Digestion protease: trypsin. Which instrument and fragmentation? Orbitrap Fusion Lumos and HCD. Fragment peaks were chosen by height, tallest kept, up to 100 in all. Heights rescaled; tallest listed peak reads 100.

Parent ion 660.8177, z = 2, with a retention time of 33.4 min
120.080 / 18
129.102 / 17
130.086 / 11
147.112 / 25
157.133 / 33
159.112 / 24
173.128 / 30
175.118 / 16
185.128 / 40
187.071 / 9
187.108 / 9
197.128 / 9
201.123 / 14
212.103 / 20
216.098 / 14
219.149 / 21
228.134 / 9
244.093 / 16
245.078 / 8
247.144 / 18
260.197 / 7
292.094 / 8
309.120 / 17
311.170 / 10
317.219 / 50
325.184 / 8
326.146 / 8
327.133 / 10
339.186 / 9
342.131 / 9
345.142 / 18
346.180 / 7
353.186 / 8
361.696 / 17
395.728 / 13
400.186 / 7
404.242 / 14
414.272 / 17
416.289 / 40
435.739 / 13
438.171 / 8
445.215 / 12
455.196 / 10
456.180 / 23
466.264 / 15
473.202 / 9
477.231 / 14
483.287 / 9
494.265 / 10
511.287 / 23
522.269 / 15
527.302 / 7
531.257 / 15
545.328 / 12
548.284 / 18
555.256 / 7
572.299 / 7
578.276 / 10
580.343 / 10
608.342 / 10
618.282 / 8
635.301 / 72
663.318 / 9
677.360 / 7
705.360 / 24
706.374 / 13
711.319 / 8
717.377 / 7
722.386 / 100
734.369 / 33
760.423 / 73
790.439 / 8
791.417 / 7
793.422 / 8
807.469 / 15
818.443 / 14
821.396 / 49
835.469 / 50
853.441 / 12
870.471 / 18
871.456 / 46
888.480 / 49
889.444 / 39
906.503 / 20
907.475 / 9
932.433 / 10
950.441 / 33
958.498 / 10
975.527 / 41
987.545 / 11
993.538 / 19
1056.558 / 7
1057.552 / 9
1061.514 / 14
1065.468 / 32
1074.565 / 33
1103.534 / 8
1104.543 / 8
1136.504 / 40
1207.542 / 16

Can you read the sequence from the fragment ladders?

With m/z 660.8177 and charge 2+, the precursor has a neutral mass of 1319.621 Da.

Beginning at water plus a proton (19.018), read the y ions from the C-terminus:
y1 175.118: +156.100 = R
y3 346.180: +171.062 = a gap consistent with G + N
y4 477.231: +131.051 = M
y5 578.276: +101.045 = T
y6 635.301: +57.025 = G
y7 734.369: +99.068 = V
y8 821.396: +87.027 = S
y9 950.441: +129.045 = E
y10 1065.468: +115.027 = D
y11 1136.504: +71.036 = A
y12 1207.542: +71.038 = A
Remainder from the last y ion to MH+: 113.09 = L/I

Partial sequence: LAADESVGTM<gap 171.062>R. L is written for L/I.

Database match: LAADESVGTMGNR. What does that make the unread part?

GN weighs 171.064, for the gap of 171.062.
The whole peptide comes to 1319.614 Da, against 1319.621 measured.

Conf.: 99%
Peak annotations: y1 = 175.118 | y3 = 346.180 | y4 = 477.231 | y5 = 578.276 | y6 = 635.301 | y7 = 734.369 | y8 = 821.396 | y9 = 950.441 | y10 = 1065.468 | y11 = 1136.504 | y12 = 1207.542 | b2 = 185.128 | y9-18 = 932.433 | b4-18 = 353.186 | a2 = 157.133